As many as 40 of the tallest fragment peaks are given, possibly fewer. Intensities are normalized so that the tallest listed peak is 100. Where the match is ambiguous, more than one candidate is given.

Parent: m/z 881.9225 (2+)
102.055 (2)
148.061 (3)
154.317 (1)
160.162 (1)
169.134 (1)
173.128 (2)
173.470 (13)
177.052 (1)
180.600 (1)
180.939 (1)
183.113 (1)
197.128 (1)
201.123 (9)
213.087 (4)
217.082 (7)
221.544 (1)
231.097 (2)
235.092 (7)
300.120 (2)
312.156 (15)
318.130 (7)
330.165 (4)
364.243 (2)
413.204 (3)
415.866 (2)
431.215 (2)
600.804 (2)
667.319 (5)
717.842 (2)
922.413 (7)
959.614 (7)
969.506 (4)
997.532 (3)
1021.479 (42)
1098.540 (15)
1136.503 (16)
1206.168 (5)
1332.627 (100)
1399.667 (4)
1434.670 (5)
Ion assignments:
mz,ion
148.061,y1
235.092,y2
922.413,y8
1021.479,y9
1136.503,y10
1332.627,y12
201.123,b2
330.165,b3
431.215,b4
997.532,b9
217.082,y2-H2O
183.113,b2-H2O
312.156,b3-H2O
413.204,b4-H2O
173.128,a2
169.134,int PV-CO
197.128,int PV
213.087,int ET-H2O
231.097,int ET
300.120,int SET-H2O
318.130,int SET
102.055,immonium E
Assignment: ISETPVDVRVSSEESE (99%)
PTMs: none | Elemental formula: C72H119N19O32 | Calculated monoisotopic mass: 1761.8269 Da | Precursor error: +2.0 ppm | Backbone bonds with an ion: 9 of 15 | Protein: Amyloid beta precursor like protein 2 (APLP2, Q06481)

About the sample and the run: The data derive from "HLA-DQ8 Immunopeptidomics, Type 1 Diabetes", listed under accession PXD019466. Material from Homo sapiens was analysed. Sample conditions: material: B lymphoblastoid cells (EBV-transformed), HLA-DQ8 immunopurified peptides; extract: anti-HLA-DQ immunoaffinity, acid elution. The experiment did not involve protease digestion of the sample. Spectra from Orbitrap Fusion.